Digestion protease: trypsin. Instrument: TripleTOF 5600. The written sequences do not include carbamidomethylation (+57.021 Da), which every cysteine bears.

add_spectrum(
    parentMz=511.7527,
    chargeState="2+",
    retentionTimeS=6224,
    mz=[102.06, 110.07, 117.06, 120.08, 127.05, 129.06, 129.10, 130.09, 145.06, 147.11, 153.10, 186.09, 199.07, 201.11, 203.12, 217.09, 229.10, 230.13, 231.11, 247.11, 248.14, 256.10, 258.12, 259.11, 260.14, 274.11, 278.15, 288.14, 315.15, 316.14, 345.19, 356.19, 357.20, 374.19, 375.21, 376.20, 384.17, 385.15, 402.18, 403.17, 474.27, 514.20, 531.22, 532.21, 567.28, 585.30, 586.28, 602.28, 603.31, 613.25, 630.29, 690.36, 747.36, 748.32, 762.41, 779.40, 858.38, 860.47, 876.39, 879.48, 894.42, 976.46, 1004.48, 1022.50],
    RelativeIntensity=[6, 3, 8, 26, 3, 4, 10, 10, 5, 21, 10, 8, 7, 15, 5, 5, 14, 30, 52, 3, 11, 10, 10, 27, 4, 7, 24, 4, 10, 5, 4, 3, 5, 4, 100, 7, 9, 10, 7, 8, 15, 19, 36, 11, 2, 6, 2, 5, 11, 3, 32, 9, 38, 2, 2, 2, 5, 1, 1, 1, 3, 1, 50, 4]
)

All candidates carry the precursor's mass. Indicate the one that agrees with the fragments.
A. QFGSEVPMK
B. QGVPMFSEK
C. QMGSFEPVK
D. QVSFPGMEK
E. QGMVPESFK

Option A: QFGSEVPMK.

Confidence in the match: very strong, 99%
Assigned peaks:
m/z 375.21: y3
m/z 747.36: y7
m/z 531.22: b5-H2O
m/z 630.29: b6-H2O
m/z 120.08: immonium F
m/z 278.15: y2
m/z 147.11: y1
m/z 474.27: y4
m/z 248.14: a2
m/z 603.31: y5
m/z 532.21: b5-NH3
m/z 129.10: y1-H2O
m/z 258.12: b2-H2O
m/z 130.09: y1-NH3
m/z 315.15: b3-H2O
m/z 690.36: y6
m/z 403.17: b4-NH3
m/z 117.06: internal GS-CO
m/z 402.18: b4-H2O
m/z 585.30: y5-H2O
m/z 858.38: b8-H2O
m/z 145.06: internal GS
m/z 260.14: y2-H2O
m/z 374.19: y7++
m/z 894.42: y8
m/z 586.28: y5-NH3
m/z 876.39: b8